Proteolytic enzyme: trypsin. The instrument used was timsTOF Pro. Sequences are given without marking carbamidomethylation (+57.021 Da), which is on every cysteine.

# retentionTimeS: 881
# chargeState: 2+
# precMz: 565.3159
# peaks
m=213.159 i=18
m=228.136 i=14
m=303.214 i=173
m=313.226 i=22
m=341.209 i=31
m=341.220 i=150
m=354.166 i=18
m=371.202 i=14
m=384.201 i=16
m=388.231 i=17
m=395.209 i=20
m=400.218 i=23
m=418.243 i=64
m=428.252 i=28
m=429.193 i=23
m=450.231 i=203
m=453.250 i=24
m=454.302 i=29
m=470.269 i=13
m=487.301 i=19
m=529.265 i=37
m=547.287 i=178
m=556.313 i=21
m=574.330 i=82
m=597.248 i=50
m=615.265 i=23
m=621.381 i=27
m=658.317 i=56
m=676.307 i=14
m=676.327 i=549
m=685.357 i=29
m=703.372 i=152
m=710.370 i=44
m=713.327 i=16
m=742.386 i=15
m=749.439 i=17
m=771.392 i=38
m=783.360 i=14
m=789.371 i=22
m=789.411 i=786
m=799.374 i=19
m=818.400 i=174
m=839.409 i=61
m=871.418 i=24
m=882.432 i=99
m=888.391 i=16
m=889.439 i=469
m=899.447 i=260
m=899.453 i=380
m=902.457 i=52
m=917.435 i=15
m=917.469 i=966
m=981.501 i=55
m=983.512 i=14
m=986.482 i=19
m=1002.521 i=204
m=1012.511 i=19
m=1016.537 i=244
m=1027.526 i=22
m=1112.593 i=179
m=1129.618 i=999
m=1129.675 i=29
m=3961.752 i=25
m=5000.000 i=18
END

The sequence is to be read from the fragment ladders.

Taking the precursor at m/z 565.3159 with its charge of 2+, we get a neutral mass of 1128.617 Da.

The y series goes from the C-terminus, and its starting value is water plus a proton (19.018):
y2 303.214: +284.196 = possibly K + R
y3 418.243: +115.029 = D
y4 547.287: +129.044 = E
y5 676.327: +129.040 = E
y6 789.411: +113.084 = L/I
y7 917.469: +128.058 = Q
y8 1016.537: +99.068 = V
Remaining mass between the last y ion and MH+: 113.09 = L/I

b-ion series, N-terminus onward, starting at 1.007 (a proton):
b2 213.159: +212.152 = possibly L/I + V
b3 341.220: +128.061 = Q
b4 454.302: +113.082 = L/I

Combined: LVQLEED[gap 284.196]. These steps give only the mass of each gap. Mass does not tell L from I, so L stands for either.

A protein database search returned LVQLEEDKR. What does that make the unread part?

- KR: calculated 284.196, observed 284.196
Calculated mass 1128.614 Da; observed 1128.617 Da.

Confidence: 99%
Assigned peaks:
m/z 1129.618: precursor
m/z 917.469: y7
m/z 789.411: y6
m/z 676.327: y5
m/z 899.453: y7-H2O
m/z 1016.537: y8
m/z 450.231: y7-H2O++
m/z 547.287: y4
m/z 303.214: y2
m/z 341.220: b3
m/z 418.243: y3
m/z 658.317: y5-H2O
m/z 454.302: b4
m/z 313.226: a3
m/z 556.313: precursor-H2O++
m/z 395.209: y6++
m/z 213.159: b2
m/z 228.136: VQ internal